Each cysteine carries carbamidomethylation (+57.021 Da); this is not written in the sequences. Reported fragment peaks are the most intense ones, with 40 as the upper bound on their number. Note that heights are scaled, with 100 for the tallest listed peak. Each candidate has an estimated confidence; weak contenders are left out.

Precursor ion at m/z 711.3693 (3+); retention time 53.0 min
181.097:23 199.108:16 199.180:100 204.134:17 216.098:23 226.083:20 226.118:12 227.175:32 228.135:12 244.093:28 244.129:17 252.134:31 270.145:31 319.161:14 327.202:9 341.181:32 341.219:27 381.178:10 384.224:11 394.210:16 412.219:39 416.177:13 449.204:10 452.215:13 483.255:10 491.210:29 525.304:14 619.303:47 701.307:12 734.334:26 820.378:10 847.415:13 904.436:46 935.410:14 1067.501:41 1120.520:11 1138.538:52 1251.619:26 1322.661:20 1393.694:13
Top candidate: IINEPTAAAIAYGLDKGDDGK
P(correct): 0.99
Other contenders: none
Modified residues: none
Calculated monoisotopic mass: 2131.0797 Da
Cleavages seen: 14 of 20
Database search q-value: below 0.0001
Organism: Leishmania mexicana
Peak annotations:
181.097 23 PT-H2O internal
199.108 16 PT internal
199.180 100 a2
204.134 17 y2
216.098 23 NE-CO internal
226.083 20 NE-H2O internal
226.118 12 n/a
227.175 32 b2
228.135 12 IN internal
244.093 28 NE internal
244.129 17 DK internal
252.134 31 PTA-H2O internal
270.145 31 PTA internal
319.161 14 y3
327.202 9 AAAI internal
341.181 32 PTAA internal
341.219 27 b3
381.178 10 n/a
384.224 11 n/a
394.210 16 n/a
412.219 39 PTAAA internal
416.177 13 y4-H2O
449.204 10 YGLD internal
452.215 13 n/a
483.255 10 n/a
491.210 29 y5
525.304 14 PTAAAI internal
619.303 47 y6
701.307 12 n/a
734.334 26 y7
820.378 10 n/a
847.415 13 y8
904.436 46 y9
935.410 14 n/a
1067.501 41 y10
1120.520 11 y11-H2O
1138.538 52 y11
1251.619 26 y12
1322.661 20 y13
1393.694 13 y14

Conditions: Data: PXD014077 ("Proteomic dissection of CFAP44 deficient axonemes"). The sample analysed here came from Leishmania mexicana MHOM/GT/2001/U1103. Cleaved with trypsin. Fragment spectra were generated by HCD and measured on Q Exactive.